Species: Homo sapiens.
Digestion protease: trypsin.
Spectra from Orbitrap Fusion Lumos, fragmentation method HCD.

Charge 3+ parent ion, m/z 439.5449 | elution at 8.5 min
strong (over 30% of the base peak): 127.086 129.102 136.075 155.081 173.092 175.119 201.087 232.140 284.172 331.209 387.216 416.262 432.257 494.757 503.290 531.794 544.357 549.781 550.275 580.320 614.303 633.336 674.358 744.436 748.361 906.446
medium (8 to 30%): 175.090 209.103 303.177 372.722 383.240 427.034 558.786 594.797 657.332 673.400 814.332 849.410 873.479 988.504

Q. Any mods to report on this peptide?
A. No, nothing to report.

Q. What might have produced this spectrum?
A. MAAHTMGNATVGR
How sure: near certain

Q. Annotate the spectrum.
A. 175.090: a2, 175.119: y1, 232.140: y2, 331.209: y3, 432.257: y4, 503.290: y5, 657.332: y7-NH3, 674.358: y7, 814.332: b8, 906.446: y9
Another precursor seems to contribute: AEQDEAEKLQR (3+), giving 201.087: b2, 303.177: y2, 416.262: y3, 544.357: y4, 673.400: y5, 744.436: y6, 873.479: y7, 988.504: y8